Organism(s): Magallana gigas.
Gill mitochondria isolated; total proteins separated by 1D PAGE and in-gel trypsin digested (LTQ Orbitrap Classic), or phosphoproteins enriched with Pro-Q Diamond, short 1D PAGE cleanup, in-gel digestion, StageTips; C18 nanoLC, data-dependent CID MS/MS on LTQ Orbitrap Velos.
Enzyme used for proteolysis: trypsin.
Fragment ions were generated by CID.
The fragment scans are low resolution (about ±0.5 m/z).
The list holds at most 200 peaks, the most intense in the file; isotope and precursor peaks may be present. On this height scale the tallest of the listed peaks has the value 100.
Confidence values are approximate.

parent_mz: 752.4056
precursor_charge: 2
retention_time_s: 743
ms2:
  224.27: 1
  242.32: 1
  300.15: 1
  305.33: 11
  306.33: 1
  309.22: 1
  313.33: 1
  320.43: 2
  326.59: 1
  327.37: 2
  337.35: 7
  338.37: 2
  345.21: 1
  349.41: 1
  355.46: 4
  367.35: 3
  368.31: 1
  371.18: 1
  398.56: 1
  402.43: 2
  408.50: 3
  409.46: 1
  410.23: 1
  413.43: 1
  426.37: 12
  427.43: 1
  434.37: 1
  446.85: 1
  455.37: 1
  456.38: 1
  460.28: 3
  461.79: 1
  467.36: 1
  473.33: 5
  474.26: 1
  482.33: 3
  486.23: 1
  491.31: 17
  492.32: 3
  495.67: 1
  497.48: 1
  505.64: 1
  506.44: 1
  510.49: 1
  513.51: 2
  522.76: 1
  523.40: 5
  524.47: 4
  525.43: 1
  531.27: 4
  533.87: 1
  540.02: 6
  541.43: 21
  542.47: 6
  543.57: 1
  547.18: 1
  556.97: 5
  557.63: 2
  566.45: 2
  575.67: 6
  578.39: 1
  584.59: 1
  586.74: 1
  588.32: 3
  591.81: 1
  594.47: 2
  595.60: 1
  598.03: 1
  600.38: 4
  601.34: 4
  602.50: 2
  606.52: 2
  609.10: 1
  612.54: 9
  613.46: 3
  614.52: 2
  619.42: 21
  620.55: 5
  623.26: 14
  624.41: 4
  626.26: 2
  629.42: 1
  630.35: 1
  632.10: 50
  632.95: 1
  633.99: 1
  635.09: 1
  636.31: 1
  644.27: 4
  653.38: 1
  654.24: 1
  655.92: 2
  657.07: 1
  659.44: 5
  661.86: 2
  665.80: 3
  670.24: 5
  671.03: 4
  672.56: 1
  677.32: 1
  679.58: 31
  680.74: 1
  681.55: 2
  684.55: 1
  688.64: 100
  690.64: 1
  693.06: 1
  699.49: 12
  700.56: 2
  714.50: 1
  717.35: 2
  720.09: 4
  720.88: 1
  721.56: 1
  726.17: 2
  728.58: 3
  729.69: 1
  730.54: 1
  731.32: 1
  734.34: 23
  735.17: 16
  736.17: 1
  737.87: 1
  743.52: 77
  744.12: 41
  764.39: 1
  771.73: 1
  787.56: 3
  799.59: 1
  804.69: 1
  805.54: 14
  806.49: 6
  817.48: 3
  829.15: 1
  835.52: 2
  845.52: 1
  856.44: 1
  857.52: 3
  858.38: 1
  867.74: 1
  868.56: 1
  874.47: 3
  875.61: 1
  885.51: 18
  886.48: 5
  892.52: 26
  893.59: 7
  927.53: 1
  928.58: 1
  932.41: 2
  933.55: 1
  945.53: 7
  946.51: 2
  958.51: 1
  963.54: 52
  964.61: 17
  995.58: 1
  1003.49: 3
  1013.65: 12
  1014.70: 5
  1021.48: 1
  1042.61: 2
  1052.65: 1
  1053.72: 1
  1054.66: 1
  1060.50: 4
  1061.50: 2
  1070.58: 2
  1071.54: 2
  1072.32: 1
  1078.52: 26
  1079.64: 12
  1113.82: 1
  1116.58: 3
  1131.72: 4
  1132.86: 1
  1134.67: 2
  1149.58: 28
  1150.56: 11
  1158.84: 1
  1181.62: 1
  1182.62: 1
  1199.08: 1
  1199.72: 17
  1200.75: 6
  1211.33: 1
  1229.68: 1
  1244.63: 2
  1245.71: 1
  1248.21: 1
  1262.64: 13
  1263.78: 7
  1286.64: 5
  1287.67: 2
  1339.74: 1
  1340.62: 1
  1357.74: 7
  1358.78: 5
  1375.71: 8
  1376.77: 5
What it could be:
1. KLLADASGEKGESAK, 99%
Monoisotopic mass: 1502.7940 Da | Precursor mass error: +1.7 ppm | Explained intensity: 69% | Bond coverage: 11 of 14 | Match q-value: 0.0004 | Protein match: NADH dehydrogenase [ubiquinone] 1 alpha subcomplex subunit 7 (A0A8W8K8P3) | Protein's organism: Magallana gigas | Observed mass: 1502.797 Da
Ions assigned: 305.33 y3+ | 337.35 b3-H2O+ | 355.46 b3+ | 408.50 b4-H2O+ | 409.46 b4-H2O+ M+1 | 426.37 b4+ | 427.43 b4+ M+1 | 482.33 y10++ | 491.31 y5+ | 492.32 y5+ M+1 | 523.40 b5-H2O+ | 541.43 b5+ | 542.47 b5+ M+1 | 594.47 b6-H2O+ | 595.60 b6-H2O+ M+1 | 601.34 y6-H2O+ | 612.54 b6+ | 613.46 b6+ M+1 | 619.42 y6+ | 620.55 y6+ M+1 | 632.10 y13++ | 679.58 b14++ or y14-H2O++ | 688.64 y14++ | 699.49 b7+ | 700.56 b7+ M+1 | 743.52 parent-H2O++ | 805.54 y8+ | 806.49 y8+ M+1 | 857.52 a9+ | 874.47 y9-H2O+ | 875.61 y9-H2O+ M+1 | 885.51 b9+ | 886.48 b9+ M+1 | 892.52 y9+ | 893.59 y9+ M+1 | 945.53 y10-H2O+ | 963.54 y10+ | 964.61 y10+ M+1 | 1013.65 b10+ | 1014.70 b10+ M+1 | 1060.50 y11-H2O+ | 1061.50 y11-H2O+ M+1 | 1078.52 y11+ | 1079.64 y11+ M+1 | 1149.58 y12+ | 1150.56 y12+ M+1 | 1199.72 b12+ | 1200.75 b12+ M+1 | 1244.63 y13-H2O+ | 1245.71 y13-H2O+ M+1 | 1262.64 y13+ | 1263.78 y13+ M+1 | 1286.64 b13+ | 1287.67 b13+ M+1 | 1375.71 y14+ | 1376.77 y14+ M+1